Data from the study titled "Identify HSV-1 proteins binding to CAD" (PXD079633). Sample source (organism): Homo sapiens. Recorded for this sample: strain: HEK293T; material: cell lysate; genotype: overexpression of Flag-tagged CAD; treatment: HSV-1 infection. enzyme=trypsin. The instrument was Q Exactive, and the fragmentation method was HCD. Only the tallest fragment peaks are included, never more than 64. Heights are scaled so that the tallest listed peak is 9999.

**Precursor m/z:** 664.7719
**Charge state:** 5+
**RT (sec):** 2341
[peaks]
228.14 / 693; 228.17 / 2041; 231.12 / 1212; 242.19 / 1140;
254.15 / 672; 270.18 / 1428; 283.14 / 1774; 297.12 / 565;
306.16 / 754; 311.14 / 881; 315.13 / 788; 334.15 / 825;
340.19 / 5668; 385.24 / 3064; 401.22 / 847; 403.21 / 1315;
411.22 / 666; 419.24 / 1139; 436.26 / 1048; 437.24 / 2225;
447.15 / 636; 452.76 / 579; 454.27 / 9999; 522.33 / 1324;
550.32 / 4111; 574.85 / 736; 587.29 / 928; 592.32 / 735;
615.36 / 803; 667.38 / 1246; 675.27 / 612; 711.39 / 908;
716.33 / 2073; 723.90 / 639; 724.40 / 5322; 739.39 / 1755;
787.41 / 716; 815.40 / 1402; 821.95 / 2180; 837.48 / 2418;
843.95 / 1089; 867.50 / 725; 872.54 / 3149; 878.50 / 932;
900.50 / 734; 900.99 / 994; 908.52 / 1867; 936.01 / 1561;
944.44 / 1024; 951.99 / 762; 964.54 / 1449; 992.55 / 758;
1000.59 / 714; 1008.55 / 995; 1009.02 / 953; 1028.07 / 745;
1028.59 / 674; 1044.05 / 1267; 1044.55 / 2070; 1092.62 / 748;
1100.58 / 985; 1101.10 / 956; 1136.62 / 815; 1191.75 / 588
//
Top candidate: VLSEPNPRPVFGIC[Carbamidomethyl]LGHQLLALAIGAK[Carbamidomethyl]TYK
Estimated confidence: 35%
Measured neutral mass: 3318.823 Da
Fragment matches:
411.22: y(3) +TYK
667.38: y(5) +AK[Carbamidomethyl]
724.40: y(6) +G
837.48: y(7) +I
419.24: y(7)++
908.52: y(8) +A
1092.62: y(10) +AL
964.54: y(26)+++